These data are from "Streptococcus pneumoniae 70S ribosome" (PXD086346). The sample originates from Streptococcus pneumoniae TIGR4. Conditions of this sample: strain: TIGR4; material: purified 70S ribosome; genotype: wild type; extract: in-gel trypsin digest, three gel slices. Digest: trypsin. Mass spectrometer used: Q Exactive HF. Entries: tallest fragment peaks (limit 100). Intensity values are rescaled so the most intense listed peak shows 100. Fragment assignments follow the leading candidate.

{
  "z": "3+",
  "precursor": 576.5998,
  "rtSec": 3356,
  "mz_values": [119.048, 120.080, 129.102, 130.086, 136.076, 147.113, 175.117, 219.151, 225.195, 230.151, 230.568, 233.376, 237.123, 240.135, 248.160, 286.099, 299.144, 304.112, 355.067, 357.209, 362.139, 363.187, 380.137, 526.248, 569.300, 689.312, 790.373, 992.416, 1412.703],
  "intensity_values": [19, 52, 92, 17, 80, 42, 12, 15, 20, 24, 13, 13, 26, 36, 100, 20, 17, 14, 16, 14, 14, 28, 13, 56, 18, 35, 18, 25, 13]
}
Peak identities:
mz,ion
120.080,F immonium
129.102,y1-18
130.086,y1-17
136.076,Y immonium
147.113,y1
230.151,a2
240.135,b2-18
248.160,y2
304.112,internal-SDT
357.209,b3
363.187,y3
526.248,y4
689.312,y5
992.416,y8
Proposed peptide: EKVFTMSDTYYDTK
Assignment confidence: 99%
Mods: none
Calculated monoisotopic mass: 1726.7760 Da
Mass error: +0.9 ppm
Matched intensity: 71%
From protein: Amino acid ABC transporter, amino acid-binding protein/permease protein (SP_1241, A0A0H2UQ91)
Protein positions: 98-111
Taxon: Streptococcus pneumoniae
Observed mass: 1726.778 Da
Order taken from the database: E1-V3, F4-M6, S7-T9